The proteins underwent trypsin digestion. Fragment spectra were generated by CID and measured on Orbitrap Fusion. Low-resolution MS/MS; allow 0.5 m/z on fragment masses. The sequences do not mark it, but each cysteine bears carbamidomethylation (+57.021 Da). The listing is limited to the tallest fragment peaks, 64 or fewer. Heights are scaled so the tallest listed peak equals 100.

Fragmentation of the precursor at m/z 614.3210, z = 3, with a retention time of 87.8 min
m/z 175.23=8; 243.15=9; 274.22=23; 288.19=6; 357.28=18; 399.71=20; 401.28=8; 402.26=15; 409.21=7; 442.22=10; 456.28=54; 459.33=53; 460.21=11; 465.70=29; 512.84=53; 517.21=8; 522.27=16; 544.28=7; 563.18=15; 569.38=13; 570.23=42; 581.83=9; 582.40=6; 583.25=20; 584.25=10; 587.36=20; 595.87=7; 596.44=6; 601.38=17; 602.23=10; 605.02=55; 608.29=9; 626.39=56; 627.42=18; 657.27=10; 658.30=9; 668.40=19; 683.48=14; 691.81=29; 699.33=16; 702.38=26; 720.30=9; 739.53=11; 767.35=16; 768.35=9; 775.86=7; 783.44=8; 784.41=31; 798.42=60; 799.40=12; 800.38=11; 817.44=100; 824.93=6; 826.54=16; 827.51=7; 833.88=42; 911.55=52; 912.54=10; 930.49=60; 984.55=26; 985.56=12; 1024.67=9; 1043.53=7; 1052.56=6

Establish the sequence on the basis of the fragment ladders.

The precursor sits at m/z 614.3210 with charge 3+, so the neutral mass is 1839.941 Da.

y series, read from the C-terminus, beginning at water plus a proton (19.018):
y1 175.23: +156.21 = R
y2 274.22: +98.99 = V
y3 402.26: +128.04 = K/Q
y4 459.33: +57.07 = G
y5 587.36: +128.03 = K/Q
y6 702.38: +115.02 = D
y7 817.44: +115.06 = D
y8 930.49: +113.05 = L/I
y9 1043.53: +113.04 = L/I
Gap from the last y ion to MH+: 797.42 = an unresolved gap

We read the b series from the N-terminus, starting from a proton (1.007):
b ion 357.28: +356.27 = an unresolved gap
b ion 699.33: +342.05 = a gap that fits R + W (order open)
b ion 798.42: +99.09 = V
b ion 911.55: +113.13 = L/I
b ion 1024.67: +113.12 = L/I

Partial sequence: <356.27><342.05>VLLDD(K/Q)G(K/Q)VR. L = Leu or Ile.

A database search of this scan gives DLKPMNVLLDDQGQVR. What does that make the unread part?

356.27: DLK, 356.206 by calculation
342.05: PMN, 342.136 by calculation
Calculated mass 1839.951 Da; observed 1839.941 Da.

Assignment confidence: 99%
Fragment ions: 175.23 (y1); 274.22 (y2); 357.28 (b3); 399.71 (b7^2+); 402.26 (y3); 409.21 (y7^2+); 456.28 (b8^2+); 459.33 (y4); 460.21 (y4 isotope); 465.70 (y8^2+); 512.84 (b9^2+); 522.27 (y9^2+); 569.38 (y5-H2O); 587.36 (y5); 691.81 (b12^2+); 699.33 (b6); 702.38 (y6); 720.30 (b13^2+); 784.41 (b14^2+); 798.42 (b7); 817.44 (y7); 824.93 (b15-H2O^2+); 833.88 (b15^2+); 911.55 (b8); 912.54 (b8 isotope); 930.49 (y8); 1024.67 (b9); 1043.53 (y9)